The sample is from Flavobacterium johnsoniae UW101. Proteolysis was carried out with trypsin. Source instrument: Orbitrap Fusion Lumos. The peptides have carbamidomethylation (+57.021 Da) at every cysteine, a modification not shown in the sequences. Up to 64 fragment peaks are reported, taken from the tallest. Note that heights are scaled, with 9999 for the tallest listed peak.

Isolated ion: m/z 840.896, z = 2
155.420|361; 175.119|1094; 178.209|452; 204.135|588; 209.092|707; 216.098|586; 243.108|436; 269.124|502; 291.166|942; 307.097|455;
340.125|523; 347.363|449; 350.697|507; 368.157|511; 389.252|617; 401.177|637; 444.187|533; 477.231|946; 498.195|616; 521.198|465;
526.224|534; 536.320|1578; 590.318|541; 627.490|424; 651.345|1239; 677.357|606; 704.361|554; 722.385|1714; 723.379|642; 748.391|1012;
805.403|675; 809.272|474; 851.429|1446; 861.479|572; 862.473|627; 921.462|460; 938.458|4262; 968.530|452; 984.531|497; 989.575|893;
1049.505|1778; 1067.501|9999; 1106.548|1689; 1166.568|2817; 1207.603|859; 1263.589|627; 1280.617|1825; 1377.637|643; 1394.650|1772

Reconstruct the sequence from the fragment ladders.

From precursor m/z 840.896 and charge 2+, the neutral mass comes to 1679.777 Da.

y ions: C-terminus first, starting mass water plus a proton (19.018):
y1 175.119: +156.101 = R
y3 389.252: +214.133 = possibly L/I + T
y4 536.320: +147.068 = F
y5 651.345: +115.025 = D
y6 722.385: +71.040 = A
y7 851.429: +129.044 = E
y8 938.458: +87.029 = S
y9 1067.501: +129.043 = E
y10 1166.568: +99.067 = V
y11 1280.617: +114.049 = N
y12 1394.650: +114.033 = N
Last y ion to MH+: 286.13 = a gap of unknown composition

These steps get as far as <286.13>NNVESEADF<214.133>R, leaving the gaps open.

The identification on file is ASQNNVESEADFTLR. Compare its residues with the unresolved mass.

286.13: ASQ, 286.128 by calculation
214.133: TL, 214.132 by calculation
Total: 1679.775 Da calculated, 1679.777 Da from the precursor.

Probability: 0.99
Fragment assignments: y(1) 175.119 | y(3) 389.252 | y(4) 536.320 | y(5) 651.345 | y(6) 722.385 | y(7) 851.429 | y(8) 938.458 | y(9) 1067.501 | y(10) 1166.568 | y(11) 1280.617 | y(12) 1394.650 | b(4) 401.177 | y(11)-NH3 1263.589 | y(12)-NH3 1377.637 | b(3)-H2O 269.124 | b(5)-NH3 498.195 | internal SQ 216.098 | internal QN 243.108 | internal SQNN 444.187